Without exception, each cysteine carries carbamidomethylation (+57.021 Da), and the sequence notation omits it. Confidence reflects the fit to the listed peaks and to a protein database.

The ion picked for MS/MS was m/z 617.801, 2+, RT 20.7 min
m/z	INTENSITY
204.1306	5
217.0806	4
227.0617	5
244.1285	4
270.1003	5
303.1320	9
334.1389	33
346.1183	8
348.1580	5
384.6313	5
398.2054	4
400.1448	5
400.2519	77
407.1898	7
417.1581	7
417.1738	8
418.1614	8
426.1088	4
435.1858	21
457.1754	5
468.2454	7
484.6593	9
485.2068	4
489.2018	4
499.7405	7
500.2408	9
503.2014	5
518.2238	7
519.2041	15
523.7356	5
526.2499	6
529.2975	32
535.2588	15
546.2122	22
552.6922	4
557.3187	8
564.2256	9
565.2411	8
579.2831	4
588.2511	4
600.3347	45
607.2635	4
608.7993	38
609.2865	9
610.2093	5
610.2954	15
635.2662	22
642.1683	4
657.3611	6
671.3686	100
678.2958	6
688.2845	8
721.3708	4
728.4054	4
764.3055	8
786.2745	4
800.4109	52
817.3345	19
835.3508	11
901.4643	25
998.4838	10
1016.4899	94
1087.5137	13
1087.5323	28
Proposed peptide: FADTQ(deam)AAEPVGK, probability 0.99
Modified residues: deamidation on Q5
Theoretical neutral mass: 1233.5877 Da
Protein: Leucine--tRNA ligase (leuS, B8GW27)
Residues: 513-524
Taxon: Caulobacter vibrioides
Measured neutral mass: 1233.587 Da
Order not fixed by the main ion series: P9-V10, G11-K12
Ions assigned: y(2) 204.1306, y(4) 400.2519, y(5) 529.2975, y(6) 600.3347, y(7) 671.3686, y(8) 800.4109, y(9) 901.4643, y(10) 1016.4899, y(11) 1087.5323, b(3) 334.1389, b(4) 435.1858, b(5) 564.2256, b(6) 635.2662, b(8) 835.3508, y(10)-H2O 998.4838, y(10)-H2O^2 499.7405, y(10)-NH3^2 500.2408, y(11)-H2O^2 535.2588, b(4)-H2O 417.1738, b(5)-H2O 546.2122, b(7)-H2O 688.2845, b(8)-H2O 817.3345, a(4) 407.1898, precursor-H2O^2 608.7993, precursor-NH3^2 609.2865, internal DT 217.0806, internal ADTQ(deam) 417.1581

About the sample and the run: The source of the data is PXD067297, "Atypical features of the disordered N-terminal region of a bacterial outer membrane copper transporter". Organism: Caulobacter vibrioides NA1000. Experimental condition: strain: NA1000; medium: PYE. Cleavage enzyme: trypsin. Analysis was carried out on timsTOF Pro.